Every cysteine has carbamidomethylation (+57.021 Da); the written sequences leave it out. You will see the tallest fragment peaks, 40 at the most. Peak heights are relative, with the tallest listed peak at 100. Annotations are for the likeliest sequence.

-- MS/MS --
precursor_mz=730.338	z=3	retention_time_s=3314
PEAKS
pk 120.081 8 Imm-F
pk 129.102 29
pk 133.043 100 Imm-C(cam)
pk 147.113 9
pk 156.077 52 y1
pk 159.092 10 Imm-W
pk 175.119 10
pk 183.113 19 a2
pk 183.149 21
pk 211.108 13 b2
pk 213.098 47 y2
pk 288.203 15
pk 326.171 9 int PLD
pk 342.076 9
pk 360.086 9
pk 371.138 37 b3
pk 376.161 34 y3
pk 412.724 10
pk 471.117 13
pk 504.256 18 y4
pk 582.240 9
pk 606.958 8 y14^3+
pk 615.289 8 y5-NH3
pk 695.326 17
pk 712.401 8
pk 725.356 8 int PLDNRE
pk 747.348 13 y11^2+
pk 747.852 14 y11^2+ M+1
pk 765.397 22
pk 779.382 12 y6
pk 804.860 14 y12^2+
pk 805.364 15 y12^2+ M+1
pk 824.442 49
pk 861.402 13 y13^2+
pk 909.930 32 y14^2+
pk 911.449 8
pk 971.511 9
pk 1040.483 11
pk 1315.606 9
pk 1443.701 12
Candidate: (-17.03)-QVCPLDNREWEFQKYGH (prob. 99%)
Monoisotopic mass: 2187.9796 Da | Matched intensity: 64% | Backbone bonds with an ion: 10 of 16 | Source protein: E3 ubiquitin-protein ligase RBX1 (RBX1, P62877) | Taxon: Homo sapiens | Neutral mass: 2187.992 Da | Order taken from the database: Q1-V2, N7-E11, F12-Q13

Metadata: The sample derives from Homo sapiens. Sample details: clinical group: histologically normal; time: fetal; material: ovary; extract: basic reversed-phase peptide fractionation; method: basic reversed-phase fractionation, LTQ Orbitrap Elite; fraction: 10. Fragmentation = HCD.